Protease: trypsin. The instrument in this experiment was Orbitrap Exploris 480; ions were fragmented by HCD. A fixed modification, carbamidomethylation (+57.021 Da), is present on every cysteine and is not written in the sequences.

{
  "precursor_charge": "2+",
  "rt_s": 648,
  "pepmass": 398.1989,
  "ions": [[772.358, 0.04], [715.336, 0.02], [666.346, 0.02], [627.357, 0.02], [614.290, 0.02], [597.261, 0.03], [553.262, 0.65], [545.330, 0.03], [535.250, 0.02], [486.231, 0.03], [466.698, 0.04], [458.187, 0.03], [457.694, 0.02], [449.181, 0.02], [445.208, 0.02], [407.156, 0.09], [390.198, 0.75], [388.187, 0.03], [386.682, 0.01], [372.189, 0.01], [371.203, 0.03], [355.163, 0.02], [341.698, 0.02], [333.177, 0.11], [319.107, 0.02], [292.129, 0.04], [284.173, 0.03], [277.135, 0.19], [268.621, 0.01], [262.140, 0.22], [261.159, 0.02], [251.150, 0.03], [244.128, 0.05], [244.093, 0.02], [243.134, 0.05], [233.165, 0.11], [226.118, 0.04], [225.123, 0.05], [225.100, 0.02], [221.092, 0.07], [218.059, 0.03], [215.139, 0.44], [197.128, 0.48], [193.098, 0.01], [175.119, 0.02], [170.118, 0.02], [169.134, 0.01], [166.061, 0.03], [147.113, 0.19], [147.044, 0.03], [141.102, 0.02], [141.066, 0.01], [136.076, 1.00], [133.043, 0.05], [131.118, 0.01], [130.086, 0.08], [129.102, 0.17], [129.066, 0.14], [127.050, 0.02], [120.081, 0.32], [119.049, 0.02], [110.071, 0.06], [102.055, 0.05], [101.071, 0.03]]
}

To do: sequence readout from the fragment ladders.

With a charge of 2+, the precursor at m/z 398.1989 amounts to 794.383 Da as a neutral molecule.

The y series is read from the C-terminus and starts from water plus a proton (19.018):
y1 147.113: +128.095 = K
y2 262.140: +115.027 = D
y3 333.177: +71.037 = A
y4 390.198: +57.021 = G
y5 553.262: +163.064 = Y
y6 666.346: +113.084 = L/I
Last y ion to whole peptide (MH+): 129.04 = E

The peptide that matches is EIYGADK, with a calculated mass of 794.381 Da. The mass differences alone cannot distinguish L from I.

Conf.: 0.99
Explained peaks: internal GA-CO (101.071); a1 (102.055); internal GA (129.066); y1-H2O (129.102); y1-NH3 (130.086); imm. Y (136.076); y1 (147.113); internal YG-CO (193.098); a2 (215.139); internal YG (221.092); b2-H2O (225.123); b2 (243.134); internal GAD (244.093); y2-H2O (244.128); y2 (262.140); y5-NH3++ (268.621); y5++ (277.135); internal YGA (292.129); y3 (333.177); y4-H2O (372.189); b3-H2O (388.187); y4 (390.198); internal YGAD (407.156); b4-H2O (445.208); y5-H2O (535.250); y5 (553.262); y6 (666.346)